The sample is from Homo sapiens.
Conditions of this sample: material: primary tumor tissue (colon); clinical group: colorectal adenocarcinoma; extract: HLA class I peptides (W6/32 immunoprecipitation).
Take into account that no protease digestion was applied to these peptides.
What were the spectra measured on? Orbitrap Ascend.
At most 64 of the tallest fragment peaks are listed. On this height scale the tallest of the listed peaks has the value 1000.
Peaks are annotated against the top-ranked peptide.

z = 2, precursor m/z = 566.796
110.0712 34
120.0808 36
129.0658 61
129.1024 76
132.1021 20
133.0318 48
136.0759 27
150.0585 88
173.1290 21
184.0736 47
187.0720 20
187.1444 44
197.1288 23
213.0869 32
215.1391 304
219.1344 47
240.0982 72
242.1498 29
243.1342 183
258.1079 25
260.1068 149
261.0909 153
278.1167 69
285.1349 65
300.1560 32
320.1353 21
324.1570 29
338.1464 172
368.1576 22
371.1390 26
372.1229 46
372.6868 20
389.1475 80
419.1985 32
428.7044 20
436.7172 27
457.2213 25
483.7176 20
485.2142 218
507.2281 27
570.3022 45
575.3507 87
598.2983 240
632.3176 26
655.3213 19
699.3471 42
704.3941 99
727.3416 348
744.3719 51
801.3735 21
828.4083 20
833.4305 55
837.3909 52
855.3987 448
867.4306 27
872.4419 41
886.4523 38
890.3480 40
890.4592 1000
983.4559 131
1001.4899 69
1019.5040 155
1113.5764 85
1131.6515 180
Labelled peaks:
m/z 890.4592: y8
m/z 215.1391: a2
m/z 243.1342: b2
m/z 1019.5040: y9
m/z 704.3941: y6
m/z 575.3507: y5
m/z 1001.4899: b9
m/z 833.4305: y7
m/z 219.1344: y2
m/z 872.4419: y8-H2O
m/z 300.1560: b3
m/z 801.3735: b7
m/z 132.1021: y1
Sequence: LEGEESRISL
Conf.: 0.99
Other candidates: none
Modified residues: none
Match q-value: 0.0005
Protein's organism: Homo sapiens
Probably co-isolated: AEHFLEQQM (2+, m/z 566.76): y1 150.0585, y2 278.1167, b3 338.1464, b4 485.2142, b5 598.2983, b6 727.3416, b7 855.3987, b8 983.4559